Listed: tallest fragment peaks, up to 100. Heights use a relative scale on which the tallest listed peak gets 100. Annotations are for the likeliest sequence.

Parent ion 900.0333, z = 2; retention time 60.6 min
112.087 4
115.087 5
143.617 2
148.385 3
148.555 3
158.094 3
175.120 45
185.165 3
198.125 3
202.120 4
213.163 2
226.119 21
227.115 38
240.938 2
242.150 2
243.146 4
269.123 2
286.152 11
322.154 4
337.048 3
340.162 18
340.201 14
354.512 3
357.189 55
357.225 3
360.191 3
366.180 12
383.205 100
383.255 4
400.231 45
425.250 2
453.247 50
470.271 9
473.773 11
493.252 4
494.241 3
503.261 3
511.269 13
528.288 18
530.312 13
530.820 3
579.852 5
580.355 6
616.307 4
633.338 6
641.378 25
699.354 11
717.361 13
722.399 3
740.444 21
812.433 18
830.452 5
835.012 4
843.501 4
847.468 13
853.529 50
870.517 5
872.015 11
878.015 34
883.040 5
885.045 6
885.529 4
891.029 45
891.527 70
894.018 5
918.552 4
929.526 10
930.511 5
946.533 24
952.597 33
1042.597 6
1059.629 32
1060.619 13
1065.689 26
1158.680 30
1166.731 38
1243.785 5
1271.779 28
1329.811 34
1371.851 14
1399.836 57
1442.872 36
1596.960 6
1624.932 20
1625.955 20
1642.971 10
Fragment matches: [(112.087, "immonium R-NH3"), (158.094, "y1-NH3"), (175.120, "y1"), (185.165, "int. LV-CO"), (198.125, "int. QP-CO"), (213.163, "int. LV"), (226.119, "int. QP"), (242.150, "int. LQ"), (286.152, "y2-NH3"), (340.162, "b3-NH3"), (357.189, "b3"), (357.225, "int. SRL"), (383.205, "y3-NH3"), (400.231, "y3"), (453.247, "b4-NH3"), (470.271, "b4"), (473.773, "b8++"), (511.269, "y4-NH3"), (528.288, "y4"), (530.312, "b9++"), (579.852, "b10++"), (580.355, "b10++ isotope"), (616.307, "b5-NH3"), (633.338, "b5"), (641.378, "y5"), (717.361, "b6-NH3"), (740.444, "y6"), (830.452, "b7-NH3"), (843.501, "y14++"), (847.468, "b7"), (853.529, "y7"), (891.029, "parent-H2O++"), (891.527, "parent-NH3++"), (929.526, "b8-NH3"), (946.533, "b8"), (952.597, "y8"), (1042.597, "b9-NH3"), (1059.629, "b9"), (1065.689, "y9"), (1158.680, "b10"), (1166.731, "y10"), (1243.785, "a11"), (1271.779, "b11"), (1329.811, "y11"), (1399.836, "b12"), (1442.872, "y12"), (1596.960, "a14"), (1624.932, "b14")]
Proposed peptide: (+42.01)-ASRLYTLVLVLQPQR - 0.99
PTMs: acetylation on the N-terminus
Calculated monoisotopic mass: 1798.0465 Da
Bonds covered: 12 of 14
Protein: Oxidized purine nucleoside triphosphate hydrolase (NUDT1, P36639)
Protein positions: 3-17
Protein's organism: Homo sapiens
Precursor neutral mass: 1798.052 Da
Order not shown by the fragments: S2-R3, P13-Q14

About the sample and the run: Sample source (organism): Homo sapiens. Fragmentation used: HCD.